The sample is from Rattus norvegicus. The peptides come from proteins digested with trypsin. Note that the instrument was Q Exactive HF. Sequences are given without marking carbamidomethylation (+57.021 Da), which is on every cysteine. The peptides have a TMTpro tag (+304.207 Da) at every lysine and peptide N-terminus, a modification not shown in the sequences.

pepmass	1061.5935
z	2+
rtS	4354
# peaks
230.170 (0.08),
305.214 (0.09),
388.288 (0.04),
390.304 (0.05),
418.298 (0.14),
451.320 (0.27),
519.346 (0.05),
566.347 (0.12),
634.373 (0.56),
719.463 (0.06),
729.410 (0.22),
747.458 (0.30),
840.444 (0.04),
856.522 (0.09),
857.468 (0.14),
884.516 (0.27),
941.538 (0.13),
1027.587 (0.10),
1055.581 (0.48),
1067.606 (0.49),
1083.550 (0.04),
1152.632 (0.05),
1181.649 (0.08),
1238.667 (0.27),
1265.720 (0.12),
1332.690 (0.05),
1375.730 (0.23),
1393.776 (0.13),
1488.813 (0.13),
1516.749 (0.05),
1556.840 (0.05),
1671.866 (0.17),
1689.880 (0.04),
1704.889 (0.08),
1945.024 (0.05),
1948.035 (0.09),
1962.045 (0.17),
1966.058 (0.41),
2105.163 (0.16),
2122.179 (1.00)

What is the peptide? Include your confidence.
LTDIHGNPLQYDK
ID confidence: 0.99
Not ruled out: none

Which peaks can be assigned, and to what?
cleaved tag = 305.214; a1 = 390.304; b1 = 418.298; y1 = 451.320; b2 = 519.346; y2 = 566.347; b3 = 634.373; a4 = 719.463; y3 = 729.410; b4 = 747.458; y4-NH3 = 840.444; a5 = 856.522; y4 = 857.468; b5 = 884.516; b6 = 941.538; a7 = 1027.587; b7 = 1055.581; y6 = 1067.606; b8 = 1152.632; y7 = 1181.649; y8 = 1238.667; b9 = 1265.720; y9 = 1375.730; b10 = 1393.776; y10 = 1488.813; b11 = 1556.840; b12 = 1671.866; y12 = 1704.889; precursor = 2122.179

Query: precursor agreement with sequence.
The computed m/z is 1061.5931; the error is therefore +0.4 ppm.

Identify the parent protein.
3'(2'),5'-bisphosphate nucleotidase 1 (Bpnt1, Q9Z1N4), residues 262 to 274.